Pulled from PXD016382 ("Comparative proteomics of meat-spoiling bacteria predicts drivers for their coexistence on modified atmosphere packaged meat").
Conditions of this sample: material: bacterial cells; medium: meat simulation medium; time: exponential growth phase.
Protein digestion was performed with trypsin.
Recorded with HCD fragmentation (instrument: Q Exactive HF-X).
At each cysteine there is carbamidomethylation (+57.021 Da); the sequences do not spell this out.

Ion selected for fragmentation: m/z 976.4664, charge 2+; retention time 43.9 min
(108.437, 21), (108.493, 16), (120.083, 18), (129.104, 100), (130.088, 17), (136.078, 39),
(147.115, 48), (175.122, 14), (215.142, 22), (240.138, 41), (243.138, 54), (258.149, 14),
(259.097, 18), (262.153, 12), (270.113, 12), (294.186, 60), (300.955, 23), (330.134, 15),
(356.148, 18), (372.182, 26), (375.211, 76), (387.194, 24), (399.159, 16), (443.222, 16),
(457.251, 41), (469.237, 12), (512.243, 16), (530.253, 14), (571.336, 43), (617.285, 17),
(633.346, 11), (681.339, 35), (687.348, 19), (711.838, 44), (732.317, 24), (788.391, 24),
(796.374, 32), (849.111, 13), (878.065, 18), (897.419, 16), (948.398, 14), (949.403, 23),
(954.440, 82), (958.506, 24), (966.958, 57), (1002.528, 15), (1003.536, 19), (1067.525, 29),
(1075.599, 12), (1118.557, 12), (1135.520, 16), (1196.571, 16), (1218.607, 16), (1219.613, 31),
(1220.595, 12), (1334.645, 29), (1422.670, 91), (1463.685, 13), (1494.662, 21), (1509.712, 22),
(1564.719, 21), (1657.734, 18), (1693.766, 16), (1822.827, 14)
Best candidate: IEEASPEELGTN[+0.9840]SNAFSR
Reliability: 0.98
Calculated mass: 1950.8807 Da; Precursor mass error: +19.2 ppm; Intensity explained: 37%; Cleavages seen: 12 of 17; Protein match: Toxic anion resistance protein (yaaN, A0A1D2LUV1)
Labelled peaks:
175.122: y_1
262.153: y_2
681.339: y_6
796.374: y_7
897.419: y_8
954.440: y_9
1067.525: y_10
1196.571: y_11
1422.670: y_13
711.838: y_13 2+
1509.712: y_14
243.138: b_2
372.182: b_3
443.222: b_4
530.253: b_5
512.243: b_5-H2O
215.142: a_2
330.134: internal-EEA
356.148: internal-PEE
387.194: internal-LGTN[+0.9840]
469.237: internal-PEEL
120.083: imm(F)